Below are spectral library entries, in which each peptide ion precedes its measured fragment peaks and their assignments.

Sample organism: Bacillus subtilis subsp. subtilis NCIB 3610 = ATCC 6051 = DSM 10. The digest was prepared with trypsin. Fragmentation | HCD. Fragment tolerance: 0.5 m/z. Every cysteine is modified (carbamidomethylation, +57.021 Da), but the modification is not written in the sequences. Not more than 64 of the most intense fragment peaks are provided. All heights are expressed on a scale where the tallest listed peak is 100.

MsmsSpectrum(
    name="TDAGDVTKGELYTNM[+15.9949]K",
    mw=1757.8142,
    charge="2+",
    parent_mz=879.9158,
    mz=np.array([1138.7, 1137.5, 1136.5, 1100.4, 1088.3, 1036.2, 1035.3, 972.3, 971.3, 908.4, 907.4, 890.2, 872.1, 863.5, 849.7, 848.4, 839.4, 785.2, 772.1, 740.4, 721.2, 704.5, 692.3, 673.1, 672.3, 660.1, 609.3, 608.3, 591.2, 560.2, 559.1, 541.3, 531.2, 514.2, 510.3, 509.2, 461.2, 460.2, 445.2, 444.1, 442.2, 428.2, 426.1, 410.1, 408.3, 391.2, 373.2, 359.2, 345.2, 344.2, 343.2, 327.1, 316.2, 315.1, 300.2, 299.0, 294.2, 288.1, 262.0, 245.0, 244.1, 230.1, 217.2, 212.1]),
    intensity=np.array([11, 28, 24, 13, 18, 15, 9, 26, 21, 25, 34, 9, 10, 12, 11, 100, 25, 15, 24, 35, 13, 10, 14, 11, 10, 10, 11, 19, 12, 13, 19, 16, 18, 10, 14, 26, 21, 64, 35, 11, 25, 16, 10, 10, 18, 14, 10, 20, 20, 27, 17, 21, 11, 18, 16, 13, 32, 23, 12, 11, 29, 51, 74, 10]),
    ion=["", "", "", "", "", "", "", "", "y8", "", "", "", "", "", "", "", "", "y6", "y14^2", "", "", "", "", "", "y5", "b7", "", "", "", "", "b6", "b6-H2O", "a6", "", "", "y4", "b5 iso1", "b5", "", "", "b5-H2O", "", "", "", "y3", "y3-NH3", "", "", "", "", "", "b4-H2O", "", "", "", "", "y2", "b3", "", "", "", "", "b2", ""]
)
ID confidence: 99%

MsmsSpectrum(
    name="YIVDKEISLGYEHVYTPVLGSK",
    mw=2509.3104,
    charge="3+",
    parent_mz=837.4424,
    mz=np.array([1118.3, 1101.6, 1100.6, 1068.5, 1011.0, 964.5, 963.4, 947.2, 937.9, 912.5, 882.6, 865.4, 864.4, 832.1, 826.0, 820.3, 810.5, 783.5, 776.3, 775.4, 774.5, 748.3, 745.4, 737.2, 725.8, 709.0, 702.4, 701.3, 674.4, 622.3, 601.3, 600.3, 586.2, 585.2, 573.2, 550.9, 503.4, 491.2, 473.3, 472.2, 454.1, 405.1, 404.3, 373.1, 367.2, 366.1, 343.1, 310.3, 291.1, 278.2, 277.1, 272.1, 258.2, 251.1, 250.0, 249.1, 244.2, 237.0, 234.2, 226.1, 223.1, 213.0, 209.0, 201.1]),
    intensity=np.array([19, 7, 9, 23, 11, 17, 17, 18, 6, 8, 8, 19, 29, 7, 22, 6, 7, 7, 10, 8, 17, 7, 8, 6, 6, 12, 6, 18, 6, 6, 17, 29, 9, 8, 6, 20, 7, 6, 6, 9, 9, 8, 25, 6, 7, 8, 9, 7, 34, 9, 59, 9, 9, 7, 20, 100, 12, 7, 14, 8, 7, 8, 8, 8]),
    ion=["", "", "y10", "y19^2", "y18^2", "", "y9", "", "", "", "", "y8 iso1", "y8", "", "", "", "", "", "", "", "b13^2", "b6", "y20^3", "", "", "", "y7 iso1", "y7", "", "", "", "y6", "", "", "", "", "y5", "b4", "", "", "", "y4 iso1", "y4", "", "", "", "", "b5^2", "y3", "", "b2", "", "", "", "", "a2", "", "", "y2", "", "", "", "", ""]
)
ID confidence: 99%

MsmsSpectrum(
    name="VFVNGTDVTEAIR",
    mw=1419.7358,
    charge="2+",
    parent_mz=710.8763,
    mz=np.array([1175.5, 1174.5, 1157.4, 1076.4, 1075.5, 1058.5, 1041.5, 1000.4, 962.3, 961.4, 904.3, 835.5, 804.4, 803.3, 722.1, 694.2, 693.3, 689.3, 688.3, 683.2, 667.1, 647.1, 609.1, 590.2, 589.2, 583.2, 573.8, 569.7, 555.3, 552.2, 534.2, 530.0, 529.2, 494.2, 488.1, 470.2, 469.2, 468.1, 454.2, 381.2, 363.2, 359.2, 355.3, 354.2, 346.2, 339.2, 331.2, 313.2, 290.4, 288.2, 284.2, 271.3, 266.2, 253.2, 248.1, 247.1, 244.0, 235.1, 230.1, 228.2, 220.0, 219.1, 214.3, 211.1]),
    intensity=np.array([15, 30, 9, 21, 50, 16, 5, 6, 18, 32, 14, 6, 11, 28, 8, 7, 10, 9, 23, 6, 5, 48, 5, 5, 23, 6, 5, 5, 5, 5, 5, 5, 8, 10, 8, 5, 5, 5, 8, 21, 6, 17, 7, 6, 5, 5, 8, 5, 5, 9, 11, 9, 5, 7, 11, 84, 8, 10, 5, 7, 9, 100, 6, 7]),
    ion=["y11 iso1", "y11", "y11-NH3", "y10 iso1", "y10", "y10-NH3", "", "", "y9 iso1", "y9", "y8", "", "y7 iso1", "y7", "", "", "", "y6 iso1", "y6", "", "", "", "", "", "y5", "", "", "", "", "", "", "", "", "", "y4", "y4-H2O", "", "", "", "", "", "y3", "", "", "b3", "", "", "", "", "y2", "", "", "", "", "", "b2", "", "", "b2-NH3", "", "", "a2", "", ""]
)
ID confidence: 99%